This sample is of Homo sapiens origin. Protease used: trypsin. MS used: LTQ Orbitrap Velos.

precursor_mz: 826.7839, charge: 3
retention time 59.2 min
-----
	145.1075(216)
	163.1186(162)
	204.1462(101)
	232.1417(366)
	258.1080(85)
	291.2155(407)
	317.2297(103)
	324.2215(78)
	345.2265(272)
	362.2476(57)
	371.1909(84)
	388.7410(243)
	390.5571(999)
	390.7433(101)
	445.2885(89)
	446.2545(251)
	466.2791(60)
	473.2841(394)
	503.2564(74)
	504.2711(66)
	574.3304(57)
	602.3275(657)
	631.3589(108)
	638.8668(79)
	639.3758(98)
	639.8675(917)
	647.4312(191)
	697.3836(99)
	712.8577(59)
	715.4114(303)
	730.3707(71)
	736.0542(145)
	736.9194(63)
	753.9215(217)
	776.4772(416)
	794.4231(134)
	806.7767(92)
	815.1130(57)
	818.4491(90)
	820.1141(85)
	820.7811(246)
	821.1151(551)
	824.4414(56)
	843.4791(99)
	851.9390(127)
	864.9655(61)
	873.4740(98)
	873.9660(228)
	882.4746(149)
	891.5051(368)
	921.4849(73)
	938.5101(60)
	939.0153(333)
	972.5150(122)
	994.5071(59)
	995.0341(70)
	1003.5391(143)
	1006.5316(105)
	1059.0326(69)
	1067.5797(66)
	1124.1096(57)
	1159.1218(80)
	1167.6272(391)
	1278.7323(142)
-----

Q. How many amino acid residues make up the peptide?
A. A total of 17 residues.

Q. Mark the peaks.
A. 291.2155 = y1 +K[iTRAQ4plex], 647.4312 = y4 +SLR, 324.2215 = y4++, 776.4772 = y5 +E, 388.7410 = y5++, 891.5051 = y6 +D, 446.2545 = y6++, 1006.5316 = y7 +D, 1278.7323 = y8 +K[iTRAQ4plex], 639.8675 = y8++, 697.3836 = y9++ +D, 753.9215 = y10++ +L, 818.4491 = y11++ +E, 882.4746 = y12++ +Q, 939.0153 = y13++ +I, 1003.5391 = y14++ +E, 1067.5797 = y15++ +Q, 1124.1096 = y16++ +I, 232.1417 = b1 +[iTRAQ4plex]-S, 345.2265 = b2 +I, 473.2841 = b3 +Q, 602.3275 = b4 +E, 715.4114 = b5 +I, 843.4791 = b6 +Q, 972.5150 = b7 +E, 736.9194 = b10++ +LDK[iTRAQ4plex], 794.4231 = b11++ +D, 851.9390 = b12++ +D, 631.3589 = y8-NH3++, 873.9660 = y12-NH3++, 995.0341 = y14-NH3++, 204.1462 = a1, 317.2297 = a2, 445.2885 = a3, 574.3304 = a4, 820.7811 = precursor-H2O+++, 821.1151 = precursor-NH3+++, 258.1080 = int QE, 371.1909 = int IQE, 503.2564 = int DK[iTRAQ4plex]D, 145.1075 = intact tag

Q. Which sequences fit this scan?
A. [iTRAQ4plex]-SIQEIQELDK[iTRAQ4plex]DDESLRK[iTRAQ4plex]
Assignment confidence: 0.99

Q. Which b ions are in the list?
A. b1, b2, b3, b4, b5, b6, b7, b10, b11 and b12.

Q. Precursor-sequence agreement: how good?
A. The expected m/z is 826.7852, making the error -1.6 ppm.